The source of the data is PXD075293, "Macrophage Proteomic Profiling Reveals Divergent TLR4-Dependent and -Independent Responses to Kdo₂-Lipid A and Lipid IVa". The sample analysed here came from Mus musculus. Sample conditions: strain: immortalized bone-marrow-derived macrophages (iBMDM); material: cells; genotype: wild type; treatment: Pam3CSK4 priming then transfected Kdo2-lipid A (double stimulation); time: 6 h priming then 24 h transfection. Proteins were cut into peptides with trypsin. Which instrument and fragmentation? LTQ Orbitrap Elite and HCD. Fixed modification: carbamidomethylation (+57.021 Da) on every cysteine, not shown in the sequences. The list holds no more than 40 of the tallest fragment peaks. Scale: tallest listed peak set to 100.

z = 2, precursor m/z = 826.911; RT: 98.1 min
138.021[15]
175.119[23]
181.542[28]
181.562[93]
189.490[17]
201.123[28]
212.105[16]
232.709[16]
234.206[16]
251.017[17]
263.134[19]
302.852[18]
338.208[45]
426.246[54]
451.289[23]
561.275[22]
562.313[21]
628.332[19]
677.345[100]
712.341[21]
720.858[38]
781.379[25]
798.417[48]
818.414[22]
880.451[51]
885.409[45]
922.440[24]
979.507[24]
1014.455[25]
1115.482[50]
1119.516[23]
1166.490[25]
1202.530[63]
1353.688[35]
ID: [Gln->pyro-Glu]-QILLSTEEDSGAGPPR
Chance of being right: 90%
PTMs: cyclisation to pyroglutamate on the N-terminus
Bonds covered: 6 of 15
From protein: Rho guanine nucleotide exchange factor 1 (Arhgef1, Q61210)
Order not fixed by the main ion series: Q1-L3, S5-T6, E8-A12, G13-P15
Fragment matches: 175.119 y1 +R; 426.246 y4 +GPP; 885.409 y9; 1014.455 y10 +E; 1202.530 y12 +ST; 338.208 b3 +[Gln->pyro-Glu]-QIL; 451.289 b4 +L